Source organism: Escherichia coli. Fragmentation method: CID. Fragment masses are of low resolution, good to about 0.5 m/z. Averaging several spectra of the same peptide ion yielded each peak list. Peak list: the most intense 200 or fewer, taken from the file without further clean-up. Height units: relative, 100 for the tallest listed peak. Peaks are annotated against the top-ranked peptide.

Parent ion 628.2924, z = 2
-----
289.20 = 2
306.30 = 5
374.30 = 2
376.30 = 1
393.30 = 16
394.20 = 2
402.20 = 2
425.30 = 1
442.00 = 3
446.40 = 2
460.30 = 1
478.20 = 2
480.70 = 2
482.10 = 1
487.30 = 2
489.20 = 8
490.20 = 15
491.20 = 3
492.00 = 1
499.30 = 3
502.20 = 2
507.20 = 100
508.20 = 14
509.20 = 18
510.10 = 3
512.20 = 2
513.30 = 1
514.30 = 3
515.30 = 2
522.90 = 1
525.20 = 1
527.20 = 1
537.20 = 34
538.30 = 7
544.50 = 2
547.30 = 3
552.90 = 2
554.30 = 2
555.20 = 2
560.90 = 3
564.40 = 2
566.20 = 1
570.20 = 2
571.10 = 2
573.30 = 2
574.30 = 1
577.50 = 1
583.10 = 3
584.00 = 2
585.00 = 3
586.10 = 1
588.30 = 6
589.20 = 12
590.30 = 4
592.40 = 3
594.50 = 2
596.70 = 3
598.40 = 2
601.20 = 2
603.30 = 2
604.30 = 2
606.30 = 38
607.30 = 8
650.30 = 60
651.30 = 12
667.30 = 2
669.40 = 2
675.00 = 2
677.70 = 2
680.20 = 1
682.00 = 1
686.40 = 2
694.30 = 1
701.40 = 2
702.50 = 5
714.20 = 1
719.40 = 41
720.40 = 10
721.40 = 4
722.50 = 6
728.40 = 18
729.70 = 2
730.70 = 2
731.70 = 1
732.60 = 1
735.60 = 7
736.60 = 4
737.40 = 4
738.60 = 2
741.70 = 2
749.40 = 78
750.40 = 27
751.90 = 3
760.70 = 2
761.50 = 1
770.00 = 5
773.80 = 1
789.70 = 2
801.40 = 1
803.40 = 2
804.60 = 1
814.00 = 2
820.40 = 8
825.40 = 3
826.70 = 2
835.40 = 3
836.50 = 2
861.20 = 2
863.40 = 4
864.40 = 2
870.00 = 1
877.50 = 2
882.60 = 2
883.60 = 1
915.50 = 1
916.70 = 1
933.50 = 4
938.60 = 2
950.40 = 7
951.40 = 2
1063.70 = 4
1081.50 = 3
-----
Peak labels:
ion	m/z
y2 +MR	306.30
y3 +S	393.30
y4 +N	507.20
y5 +V	606.30
y6 +L	719.40
b4	537.20
b5 +L	650.30
b6 +V	749.40
b7 +N	863.40
b8 +S	950.40
b9 +M	1081.50
y4-H2O	489.20
y5-H2O	588.30
y5-NH3	589.20
y6-H2O	701.40
b8-NH3	933.50
a4	509.20
a7	835.40
y4-NH3 or y8-H2O²⁺	490.20
y3 isotope	394.20
y4 isotope	508.20
b4 isotope	538.30
y5-NH3 isotope	590.30
y5 isotope	607.30
b5 isotope	651.30
y6 isotope	720.40
b6 isotope	750.40
b8 isotope	951.40
ID: Q(-17.03)FDYLVNSMR
Chance of being right: 99%
Modifications: cyclisation to pyroglutamate on Q1; Intensity explained: 70%; Bonds covered: 6 of 9; Taxon: Escherichia coli